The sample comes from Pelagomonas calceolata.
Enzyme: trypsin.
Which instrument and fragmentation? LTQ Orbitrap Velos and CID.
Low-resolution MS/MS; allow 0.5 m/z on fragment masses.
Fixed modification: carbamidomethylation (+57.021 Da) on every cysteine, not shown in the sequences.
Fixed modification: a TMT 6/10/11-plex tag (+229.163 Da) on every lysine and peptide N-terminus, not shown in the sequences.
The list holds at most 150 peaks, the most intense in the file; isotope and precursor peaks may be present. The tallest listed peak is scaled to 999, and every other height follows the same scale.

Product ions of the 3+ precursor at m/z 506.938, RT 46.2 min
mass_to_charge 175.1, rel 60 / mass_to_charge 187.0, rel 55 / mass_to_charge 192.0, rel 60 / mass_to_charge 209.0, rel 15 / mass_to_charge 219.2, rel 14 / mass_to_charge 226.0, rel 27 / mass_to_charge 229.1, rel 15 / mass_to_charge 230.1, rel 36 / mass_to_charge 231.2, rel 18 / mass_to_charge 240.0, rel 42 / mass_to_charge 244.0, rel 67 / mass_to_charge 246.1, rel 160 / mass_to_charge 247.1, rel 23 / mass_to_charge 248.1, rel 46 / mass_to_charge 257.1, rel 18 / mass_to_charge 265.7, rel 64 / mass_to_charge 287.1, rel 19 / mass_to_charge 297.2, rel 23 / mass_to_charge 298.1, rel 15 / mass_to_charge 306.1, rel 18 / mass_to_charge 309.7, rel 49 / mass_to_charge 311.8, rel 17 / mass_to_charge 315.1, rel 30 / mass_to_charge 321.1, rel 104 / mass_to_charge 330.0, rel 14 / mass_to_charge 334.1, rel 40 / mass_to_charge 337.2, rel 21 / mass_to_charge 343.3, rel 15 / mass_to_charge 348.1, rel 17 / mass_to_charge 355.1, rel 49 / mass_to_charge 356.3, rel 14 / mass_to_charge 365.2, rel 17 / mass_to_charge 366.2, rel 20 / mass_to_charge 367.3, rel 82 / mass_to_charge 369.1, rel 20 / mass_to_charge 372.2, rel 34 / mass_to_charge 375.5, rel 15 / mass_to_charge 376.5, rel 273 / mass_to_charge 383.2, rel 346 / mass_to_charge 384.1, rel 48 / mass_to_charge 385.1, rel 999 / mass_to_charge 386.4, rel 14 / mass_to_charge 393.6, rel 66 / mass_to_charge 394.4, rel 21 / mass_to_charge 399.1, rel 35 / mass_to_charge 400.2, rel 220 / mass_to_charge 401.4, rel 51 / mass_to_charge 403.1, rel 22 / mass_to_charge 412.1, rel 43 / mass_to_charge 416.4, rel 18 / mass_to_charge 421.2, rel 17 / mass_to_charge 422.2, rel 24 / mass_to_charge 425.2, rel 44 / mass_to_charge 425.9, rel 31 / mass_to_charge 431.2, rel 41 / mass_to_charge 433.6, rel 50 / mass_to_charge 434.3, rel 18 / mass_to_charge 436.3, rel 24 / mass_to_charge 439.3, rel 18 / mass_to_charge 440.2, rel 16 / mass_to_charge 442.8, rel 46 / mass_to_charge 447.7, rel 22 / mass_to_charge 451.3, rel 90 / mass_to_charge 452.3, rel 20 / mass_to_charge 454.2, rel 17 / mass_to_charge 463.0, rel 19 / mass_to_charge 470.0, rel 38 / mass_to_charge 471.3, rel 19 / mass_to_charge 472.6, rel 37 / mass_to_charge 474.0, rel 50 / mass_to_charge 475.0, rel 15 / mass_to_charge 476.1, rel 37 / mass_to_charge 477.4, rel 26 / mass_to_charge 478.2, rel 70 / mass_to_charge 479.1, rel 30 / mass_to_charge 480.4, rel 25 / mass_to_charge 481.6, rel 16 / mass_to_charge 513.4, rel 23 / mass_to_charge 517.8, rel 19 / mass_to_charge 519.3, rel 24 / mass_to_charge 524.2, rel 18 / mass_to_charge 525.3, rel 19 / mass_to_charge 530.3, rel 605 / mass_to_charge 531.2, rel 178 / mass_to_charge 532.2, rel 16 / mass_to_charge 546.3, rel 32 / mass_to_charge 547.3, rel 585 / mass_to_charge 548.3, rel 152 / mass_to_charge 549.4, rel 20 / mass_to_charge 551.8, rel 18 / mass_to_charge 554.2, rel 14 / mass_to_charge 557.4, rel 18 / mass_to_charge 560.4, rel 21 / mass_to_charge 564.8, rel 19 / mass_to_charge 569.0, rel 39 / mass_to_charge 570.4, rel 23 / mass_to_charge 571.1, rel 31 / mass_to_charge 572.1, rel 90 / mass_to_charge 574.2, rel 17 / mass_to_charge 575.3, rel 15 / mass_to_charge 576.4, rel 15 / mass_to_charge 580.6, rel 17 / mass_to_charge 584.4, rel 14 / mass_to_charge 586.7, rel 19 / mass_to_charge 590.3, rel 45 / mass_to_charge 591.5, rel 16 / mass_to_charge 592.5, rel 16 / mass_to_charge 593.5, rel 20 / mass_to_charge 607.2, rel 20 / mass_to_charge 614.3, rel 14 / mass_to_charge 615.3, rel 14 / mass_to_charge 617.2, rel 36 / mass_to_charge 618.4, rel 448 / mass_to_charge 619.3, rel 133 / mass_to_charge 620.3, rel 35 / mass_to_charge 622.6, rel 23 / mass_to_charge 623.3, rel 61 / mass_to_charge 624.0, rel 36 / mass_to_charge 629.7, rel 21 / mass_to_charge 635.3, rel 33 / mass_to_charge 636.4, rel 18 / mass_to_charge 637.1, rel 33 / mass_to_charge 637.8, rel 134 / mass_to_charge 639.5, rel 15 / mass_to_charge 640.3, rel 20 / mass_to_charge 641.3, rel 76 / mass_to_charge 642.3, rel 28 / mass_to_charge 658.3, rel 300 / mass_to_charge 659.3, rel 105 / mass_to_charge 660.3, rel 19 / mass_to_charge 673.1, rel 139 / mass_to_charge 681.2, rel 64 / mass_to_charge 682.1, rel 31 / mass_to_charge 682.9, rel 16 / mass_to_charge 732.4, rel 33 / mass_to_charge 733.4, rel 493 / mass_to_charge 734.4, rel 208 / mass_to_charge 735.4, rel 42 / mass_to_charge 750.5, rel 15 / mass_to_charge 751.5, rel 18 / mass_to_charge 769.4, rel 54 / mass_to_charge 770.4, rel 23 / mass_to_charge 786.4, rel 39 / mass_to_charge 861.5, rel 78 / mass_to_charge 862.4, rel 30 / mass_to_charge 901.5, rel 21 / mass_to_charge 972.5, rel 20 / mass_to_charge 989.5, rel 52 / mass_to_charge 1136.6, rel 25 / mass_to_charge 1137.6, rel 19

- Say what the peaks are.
  175.1 is y1, 246.1 is y2, 367.3 is b5++, 372.2 is a2, 383.2 is y3, 384.1 is y3 iso1, 400.2 is b2, 451.3 is y7++, 530.3 is y4, 531.2 is y4 iso1, 547.3 is b3, 548.3 is b3 iso1, 618.4 is b4, 619.3 is b4 iso1, 637.8 is b9++, 658.3 is y5, 659.3 is y5 iso1, 673.1 is b10++, 733.4 is b5, 734.4 is b5 iso1, 786.4 is y6, 861.5 is b6, 862.4 is b6 iso1, 901.5 is y7, 989.5 is b7, 1136.6 is b8, 1137.6 is b8 iso1

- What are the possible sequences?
  1. GLFADQQFHAR (0.99)

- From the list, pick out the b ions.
  b2, b3, b4, b5, b6, b7, b8, b9 and b10.

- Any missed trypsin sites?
  None.